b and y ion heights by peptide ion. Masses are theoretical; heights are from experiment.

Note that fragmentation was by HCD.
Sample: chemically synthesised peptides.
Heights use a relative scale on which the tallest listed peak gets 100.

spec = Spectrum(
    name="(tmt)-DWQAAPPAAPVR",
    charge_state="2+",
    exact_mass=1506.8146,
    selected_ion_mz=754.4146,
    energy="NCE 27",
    peaks=[(175.119, 36, "y1"), (345.197, 78, "b1"), (354.214, 37, "y7^2"), (371.240, 17, "y3"), (425.251, 6, "y9^2"), (442.277, 8, "y4"), (513.314, 1, "y5"), (531.276, 27, "b2"), (610.367, 8, "y6"), (659.335, 40, "b3"), (707.420, 100, "y7"), (730.372, 40, "b4"), (778.457, 29, "y8"), (801.409, 97, "b5"), (849.494, 24, "y9"), (898.462, 4, "b6"), (977.553, 13, "y10"), (1066.552, 4, "b8"), (1137.589, 12, "b9"), (1163.632, 20, "y11"), (1333.710, 4, "b11")]
)

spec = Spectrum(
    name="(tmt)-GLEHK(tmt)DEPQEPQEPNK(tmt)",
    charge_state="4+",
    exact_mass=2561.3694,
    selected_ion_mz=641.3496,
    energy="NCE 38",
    peaks=[(245.663, 1, "y2^2"), (287.192, 2, "b1"), (294.189, 35, "y3^2"), (333.692, 3, "b4^2"), (341.883, 2, "b5^3"), (376.276, 24, "y1"), (380.226, 12, "b6^3"), (400.276, 3, "b2"), (423.240, 23, "b7^3"), (455.591, 18, "b8^3"), (471.266, 10, "y6^2"), (490.319, 28, "y2"), (498.277, 19, "b9^3"), (512.321, 10, "b5^2"), (529.318, 9, "b3"), (541.291, 20, "b10^3"), (569.835, 45, "b6^2"), (573.642, 9, "b11^3"), (587.371, 100, "y3"), (616.328, 2, "b12^3"), (666.377, 2, "b4"), (682.882, 4, "b8^2"), (716.414, 12, "y4"), (746.912, 23, "b9^2"), (811.433, 35, "b10^2"), (844.473, 2, "y5"), (859.959, 2, "b11^2"), (923.989, 3, "b12^2"), (941.525, 4, "y6"), (988.510, 2, "b13^2"), (1138.662, 1, "b6"), (1267.705, 1, "b7")]
)

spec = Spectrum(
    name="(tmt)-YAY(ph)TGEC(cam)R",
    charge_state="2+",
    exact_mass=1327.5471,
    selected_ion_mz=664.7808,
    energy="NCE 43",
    peaks=[(175.119, 100, "y1"), (335.150, 90, "y2"), (393.234, 49, "b1"), (464.192, 10, "y3"), (464.271, 52, "b2"), (521.214, 12, "y4"), (622.261, 11, "y5"), (707.300, 21, "b3"), (808.348, 9, "b4"), (865.369, 19, "b5"), (936.328, 16, "y7"), (1154.443, 12, "b7")]
)

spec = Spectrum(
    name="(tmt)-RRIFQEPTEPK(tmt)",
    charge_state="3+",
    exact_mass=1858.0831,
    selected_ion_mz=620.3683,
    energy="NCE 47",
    peaks=[(237.168, 5, "y2^2"), (271.690, 6, "b2^2"), (376.276, 33, "y1"), (386.271, 9, "b1"), (401.766, 14, "b4^2"), (465.795, 7, "b5^2"), (473.328, 100, "y2"), (530.317, 10, "b6^2"), (542.372, 2, "b2"), (578.843, 2, "b7^2"), (602.371, 7, "y3"), (629.367, 2, "b8^2"), (693.888, 3, "b9^2"), (703.419, 8, "y4"), (800.472, 10, "y5"), (802.525, 3, "b4"), (929.514, 1, "y6"), (930.583, 1, "b5")]
)

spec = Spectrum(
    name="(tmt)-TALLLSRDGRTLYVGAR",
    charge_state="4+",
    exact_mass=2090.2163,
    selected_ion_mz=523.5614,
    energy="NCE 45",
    peaks=[(175.119, 54, "y1"), (246.156, 4, "y2"), (303.178, 28, "y3"), (331.218, 21, "b1"), (402.255, 100, "b2"), (438.268, 6, "b10^3"), (471.951, 2, "b11^3"), (492.824, 2, "b7^2"), (496.785, 40, "y9^2"), (509.645, 3, "b12^3"), (515.339, 77, "b3"), (550.337, 9, "b8^2"), (554.299, 6, "y10^2"), (563.997, 4, "y15^3"), (565.309, 31, "y5"), (578.848, 3, "b9^2"), (616.030, 3, "b15^3"), (628.423, 27, "b4"), (678.393, 12, "y6"), (779.441, 12, "y7"), (845.496, 1, "b13^2")]
)

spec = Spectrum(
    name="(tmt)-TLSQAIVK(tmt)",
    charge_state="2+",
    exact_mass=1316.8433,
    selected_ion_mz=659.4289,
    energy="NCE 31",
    peaks=[(331.218, 50, "b1"), (376.276, 100, "y1"), (444.302, 50, "b2"), (475.344, 54, "y2"), (531.334, 31, "b3"), (588.428, 30, "y3"), (730.430, 58, "b5"), (787.524, 18, "y5"), (843.514, 68, "b6"), (874.556, 67, "y6"), (942.582, 49, "b7"), (987.640, 52, "y7")]
)

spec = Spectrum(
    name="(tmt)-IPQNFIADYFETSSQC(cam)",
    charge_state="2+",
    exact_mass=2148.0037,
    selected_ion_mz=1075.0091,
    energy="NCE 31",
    peaks=[(179.048, 46, "y1"), (307.107, 42, "y2"), (343.254, 100, "b1"), (394.139, 39, "y3"), (481.171, 16, "y4"), (568.366, 17, "b3"), (582.219, 19, "y5"), (682.409, 21, "b4"), (711.261, 6, "y6"), (829.477, 51, "b5"), (858.330, 7, "y7"), (942.561, 67, "b6"), (1013.598, 33, "b7"), (1128.625, 73, "b8"), (1291.688, 36, "b9"), (1438.757, 16, "b10"), (1567.799, 12, "b11")]
)

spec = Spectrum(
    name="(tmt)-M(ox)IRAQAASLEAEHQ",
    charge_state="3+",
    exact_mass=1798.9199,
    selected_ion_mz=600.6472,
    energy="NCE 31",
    peaks=[(147.076, 22, "y1"), (284.135, 45, "y2"), (413.178, 4, "y3"), (484.215, 7, "y4"), (537.800, 5, "b8^2"), (594.342, 9, "b9^2"), (613.258, 3, "y5"), (658.863, 31, "b10^2"), (694.382, 31, "b11^2"), (758.903, 100, "b12^2"), (827.433, 7, "b13^2"), (884.411, 1, "y8"), (1516.799, 1, "b12")]
)